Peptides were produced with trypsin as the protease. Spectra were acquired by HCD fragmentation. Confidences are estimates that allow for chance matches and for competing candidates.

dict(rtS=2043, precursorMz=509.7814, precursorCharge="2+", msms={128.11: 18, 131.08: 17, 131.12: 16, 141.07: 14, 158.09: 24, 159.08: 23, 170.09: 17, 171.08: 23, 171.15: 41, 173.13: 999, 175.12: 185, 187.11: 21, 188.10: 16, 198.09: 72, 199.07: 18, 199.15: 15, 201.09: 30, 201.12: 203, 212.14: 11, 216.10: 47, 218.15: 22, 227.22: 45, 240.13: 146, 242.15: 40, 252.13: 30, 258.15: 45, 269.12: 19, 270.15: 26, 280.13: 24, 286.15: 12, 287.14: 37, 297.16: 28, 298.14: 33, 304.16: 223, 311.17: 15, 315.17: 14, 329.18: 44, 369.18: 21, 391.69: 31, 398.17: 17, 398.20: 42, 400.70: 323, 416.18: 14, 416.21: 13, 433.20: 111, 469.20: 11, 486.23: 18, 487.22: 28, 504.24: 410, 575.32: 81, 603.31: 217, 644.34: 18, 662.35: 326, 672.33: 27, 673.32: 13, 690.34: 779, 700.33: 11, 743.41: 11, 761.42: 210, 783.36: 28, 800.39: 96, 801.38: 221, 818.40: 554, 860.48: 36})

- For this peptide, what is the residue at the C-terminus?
  It is arginine (R).

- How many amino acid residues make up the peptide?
  10 amino acid residues.

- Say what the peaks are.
  175.12 is y1 +R, 304.16 is y2 +E, 575.32 is y5 +GTL, 662.35 is y6 +S, 761.42 is y7 +V, 860.48 is y8 +V, 159.08 is b2 +GT, 258.15 is b3 +V, 158.09 is y1-NH3, 286.15 is y2-H2O, 287.14 is y2-NH3, 644.34 is y6-H2O, 743.41 is y7-H2O, 141.07 is b2-H2O, 240.13 is b3-H2O, 131.08 is a2

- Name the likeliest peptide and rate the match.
  GTVVSGTLER (prob. 0.99)
Looks chimeric with: SLQSVAEER, charge 2, m/z 509.76; its peaks: 201.12 is b2, 329.18 is b3, 416.21 is b4, 433.20 is y3, 504.24 is y4, 603.31 is y5, 690.34 is y6, 818.40 is y7